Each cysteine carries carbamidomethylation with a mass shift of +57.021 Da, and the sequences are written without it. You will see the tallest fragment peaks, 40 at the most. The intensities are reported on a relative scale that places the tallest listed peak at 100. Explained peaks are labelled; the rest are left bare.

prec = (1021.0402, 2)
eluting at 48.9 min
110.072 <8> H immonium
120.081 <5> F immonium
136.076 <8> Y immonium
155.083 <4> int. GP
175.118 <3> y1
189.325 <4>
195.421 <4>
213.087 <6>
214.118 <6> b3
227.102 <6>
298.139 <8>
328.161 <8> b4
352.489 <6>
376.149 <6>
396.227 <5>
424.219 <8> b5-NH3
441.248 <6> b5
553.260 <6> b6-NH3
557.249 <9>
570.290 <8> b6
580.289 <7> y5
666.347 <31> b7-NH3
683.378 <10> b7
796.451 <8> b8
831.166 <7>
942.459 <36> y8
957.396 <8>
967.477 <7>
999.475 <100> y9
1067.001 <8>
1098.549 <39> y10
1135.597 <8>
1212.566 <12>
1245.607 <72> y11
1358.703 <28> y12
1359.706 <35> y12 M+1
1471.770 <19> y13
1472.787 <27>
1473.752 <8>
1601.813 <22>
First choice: AAANLELIFVGPQHAGNYR
Certainty: very high, 99%
Mods: none | Chemical formula: C92H141N27O26 | Mass error: +5.7 ppm | Share of listed intensity explained: 74% | Bonds covered: 11 of 18 | Measured neutral mass: 2040.066 Da

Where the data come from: Species of origin: Homo sapiens. Precursors were fragmented using HCD.